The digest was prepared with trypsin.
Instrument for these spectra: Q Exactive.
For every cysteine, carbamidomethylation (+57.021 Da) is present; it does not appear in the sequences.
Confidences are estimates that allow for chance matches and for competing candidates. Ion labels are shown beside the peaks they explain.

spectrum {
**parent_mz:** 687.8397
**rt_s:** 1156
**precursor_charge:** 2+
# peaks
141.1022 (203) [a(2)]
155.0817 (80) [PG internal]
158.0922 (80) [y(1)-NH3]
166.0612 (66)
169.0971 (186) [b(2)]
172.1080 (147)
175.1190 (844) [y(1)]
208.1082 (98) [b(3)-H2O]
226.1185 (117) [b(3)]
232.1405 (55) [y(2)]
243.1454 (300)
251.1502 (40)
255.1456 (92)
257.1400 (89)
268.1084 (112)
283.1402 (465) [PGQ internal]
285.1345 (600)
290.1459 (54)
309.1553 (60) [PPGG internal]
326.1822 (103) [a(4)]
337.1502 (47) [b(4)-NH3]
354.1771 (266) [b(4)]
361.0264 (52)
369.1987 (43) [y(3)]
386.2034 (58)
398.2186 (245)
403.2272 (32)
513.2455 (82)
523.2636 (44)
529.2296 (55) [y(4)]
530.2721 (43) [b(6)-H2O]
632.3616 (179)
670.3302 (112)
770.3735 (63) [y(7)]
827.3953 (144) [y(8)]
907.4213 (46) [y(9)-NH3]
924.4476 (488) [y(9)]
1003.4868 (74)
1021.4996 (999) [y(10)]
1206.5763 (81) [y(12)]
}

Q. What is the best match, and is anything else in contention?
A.
1. APGQPPGGALCHGR (99%)

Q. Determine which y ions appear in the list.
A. y1, y2, y3, y4, y7, y8, y9, y10 and y12.

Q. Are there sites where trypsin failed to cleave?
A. Missed cleavages: none.